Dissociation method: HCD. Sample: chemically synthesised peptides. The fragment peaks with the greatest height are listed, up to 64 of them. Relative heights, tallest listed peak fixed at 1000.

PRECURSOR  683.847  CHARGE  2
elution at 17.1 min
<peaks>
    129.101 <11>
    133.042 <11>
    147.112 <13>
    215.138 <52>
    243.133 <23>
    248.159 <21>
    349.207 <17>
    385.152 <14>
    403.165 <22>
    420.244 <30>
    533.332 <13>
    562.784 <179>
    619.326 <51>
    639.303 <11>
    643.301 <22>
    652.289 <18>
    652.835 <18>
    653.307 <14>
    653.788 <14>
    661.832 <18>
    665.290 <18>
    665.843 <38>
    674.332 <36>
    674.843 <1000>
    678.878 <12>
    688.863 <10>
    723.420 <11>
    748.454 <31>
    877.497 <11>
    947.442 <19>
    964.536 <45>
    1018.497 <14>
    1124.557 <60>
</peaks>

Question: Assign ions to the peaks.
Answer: 147.112 is y1 +K, 248.159 is y2 +T, 349.207 is y3 +T, 420.244 is y4 +A, 533.332 is y5 +I, 748.454 is y7 +SK, 877.497 is y8 +E, 964.536 is y9 +S, 1124.557 is y10 +C[+57.0215], 562.784 is y10++, 619.326 is y11++ +I, 243.133 is b2 +EI, 403.165 is b3 +C[+57.0215], 947.442 is b8, 129.101 is y1-H2O, 385.152 is b3-H2O, 215.138 is a2, 674.843 is parent-H2O++, 133.042 is C(cam) immonium

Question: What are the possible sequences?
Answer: EIC[+57.0215]SESKIATTK, firm

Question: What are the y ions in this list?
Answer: y1, y2, y3, y4, y5, y7, y8, y9, y10 and y11.

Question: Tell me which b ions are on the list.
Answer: b2, b3 and b8.